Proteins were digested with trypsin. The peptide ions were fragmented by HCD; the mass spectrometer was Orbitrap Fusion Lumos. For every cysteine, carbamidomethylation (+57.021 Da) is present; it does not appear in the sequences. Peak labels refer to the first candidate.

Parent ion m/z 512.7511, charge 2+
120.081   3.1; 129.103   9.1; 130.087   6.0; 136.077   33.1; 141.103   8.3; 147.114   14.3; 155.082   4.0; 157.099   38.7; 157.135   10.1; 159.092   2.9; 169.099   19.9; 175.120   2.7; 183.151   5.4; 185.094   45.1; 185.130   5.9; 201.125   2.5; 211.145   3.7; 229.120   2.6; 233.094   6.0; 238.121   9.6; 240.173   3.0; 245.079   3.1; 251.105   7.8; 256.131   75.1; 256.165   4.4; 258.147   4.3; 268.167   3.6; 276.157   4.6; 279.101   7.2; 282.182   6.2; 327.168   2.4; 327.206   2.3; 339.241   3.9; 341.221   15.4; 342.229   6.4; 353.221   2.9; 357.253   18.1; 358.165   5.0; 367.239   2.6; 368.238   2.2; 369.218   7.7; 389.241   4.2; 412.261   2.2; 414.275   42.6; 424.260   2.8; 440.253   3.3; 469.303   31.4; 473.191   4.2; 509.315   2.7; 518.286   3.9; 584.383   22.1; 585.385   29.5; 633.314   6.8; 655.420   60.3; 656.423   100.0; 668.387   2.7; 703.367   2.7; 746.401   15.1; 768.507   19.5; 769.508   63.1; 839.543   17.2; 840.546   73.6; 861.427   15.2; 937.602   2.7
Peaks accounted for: 147.114 y1, 276.157 y2, 389.241 y3, 518.286 y4, 633.314 y5, 746.401 y6, 861.427 y7, 279.101 b2, 129.103 y1-18, 130.087 y1-17, 258.147 y2-18, 251.105 a2, 136.077 immonium Y
Top hit: YDLDEIEK
Assignment confidence: fairly high, 90%
Mods: none | Molecular formula: C45H69N9O18 | Precursor mass error: +11.3 ppm | Precursor neutral mass: 1023.488 Da | Residues whose order the peaks leave open: none